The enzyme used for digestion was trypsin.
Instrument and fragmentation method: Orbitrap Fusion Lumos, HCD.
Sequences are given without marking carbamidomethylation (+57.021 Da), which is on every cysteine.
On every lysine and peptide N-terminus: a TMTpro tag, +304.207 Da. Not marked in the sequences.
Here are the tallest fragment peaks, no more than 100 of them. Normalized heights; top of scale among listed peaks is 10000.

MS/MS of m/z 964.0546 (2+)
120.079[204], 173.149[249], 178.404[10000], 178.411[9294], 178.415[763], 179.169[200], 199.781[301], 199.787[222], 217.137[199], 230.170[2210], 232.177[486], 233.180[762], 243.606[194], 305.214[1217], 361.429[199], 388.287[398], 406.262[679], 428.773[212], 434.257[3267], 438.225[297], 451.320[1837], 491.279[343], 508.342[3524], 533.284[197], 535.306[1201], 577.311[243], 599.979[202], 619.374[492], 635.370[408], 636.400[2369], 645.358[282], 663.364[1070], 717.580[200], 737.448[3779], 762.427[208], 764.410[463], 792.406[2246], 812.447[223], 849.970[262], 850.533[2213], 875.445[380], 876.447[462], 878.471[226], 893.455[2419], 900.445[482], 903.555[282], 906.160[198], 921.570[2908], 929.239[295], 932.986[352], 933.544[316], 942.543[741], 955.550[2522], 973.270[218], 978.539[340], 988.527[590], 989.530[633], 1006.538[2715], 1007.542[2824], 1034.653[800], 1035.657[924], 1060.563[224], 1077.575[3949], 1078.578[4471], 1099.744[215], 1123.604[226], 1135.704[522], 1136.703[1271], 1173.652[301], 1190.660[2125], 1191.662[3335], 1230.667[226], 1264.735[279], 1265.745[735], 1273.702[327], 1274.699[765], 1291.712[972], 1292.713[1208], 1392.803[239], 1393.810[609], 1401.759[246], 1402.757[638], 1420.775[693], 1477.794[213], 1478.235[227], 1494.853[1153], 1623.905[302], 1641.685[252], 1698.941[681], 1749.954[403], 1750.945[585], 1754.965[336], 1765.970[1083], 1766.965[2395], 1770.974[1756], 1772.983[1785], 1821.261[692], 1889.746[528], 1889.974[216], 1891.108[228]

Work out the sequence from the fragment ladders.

Precursor: m/z 964.0546; charge: 2+; neutral mass: 1926.095 Da.

y fragments, read from the C-terminus, starting with one water and one proton (19.018):
y1 451.320: +432.302 = K(+304.21)
y2 508.342: +57.022 = G
y3 636.400: +128.058 = Q
y4 737.448: +101.048 = T
y5 850.533: +113.085 = L/I
y6 921.570: +71.037 = A
y7 1034.653: +113.083 = L/I
y8 1135.704: +101.051 = T
y9 1264.735: +129.031 = E
y10 1392.803: +128.068 = Q
Beyond the last y ion, up to the whole peptide (MH+): 534.30 = a gap consistent with E + T, or M + V, after taking off the terminal +304.21

Reading from the N-terminal end, the b series starts at a proton (1.007):
b1 434.257: +433.250 = E with the terminal +304.21
b2 535.306: +101.049 = T
b3 663.364: +128.058 = Q
b4 792.406: +129.042 = E
b5 893.455: +101.049 = T
b6 1006.538: +113.083 = L/I
b7 1077.575: +71.037 = A
b8 1190.660: +113.085 = L/I
b9 1291.712: +101.052 = T
Between the last b ion and the whole peptide (MH+ - H2O): 617.38 = an unresolved gap

The peptide ETQETLALTQGK is the match, with a theoretical mass of 1926.092 Da. Caveat: nothing in these steps tells L from I.

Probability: 99%
Peaks accounted for: y1 = 451.320, y2 = 508.342, y3 = 636.400, y4 = 737.448, y5 = 850.533, y6 = 921.570, y7 = 1034.653, y8 = 1135.704, y9 = 1264.735, y10 = 1392.803, b1 = 434.257, b2 = 535.306, b3 = 663.364, b4 = 792.406, b5 = 893.455, b6 = 1006.538, b7 = 1077.575, b8 = 1190.660, b9 = 1291.712, y3-NH3 = 619.374, y6-H2O = 903.555, b3-H2O = 645.358, b5-H2O = 875.445, b6-H2O = 988.527, b9-H2O = 1273.702, b10-H2O = 1401.759, a1 = 406.262, a3 = 635.370, a4 = 764.410, a6 = 978.539, cleaved tag = 305.214, b6-H2O isotope = 989.530, b6 isotope = 1007.542, y7 isotope = 1035.657, b7 isotope = 1078.578, b9 isotope = 1292.713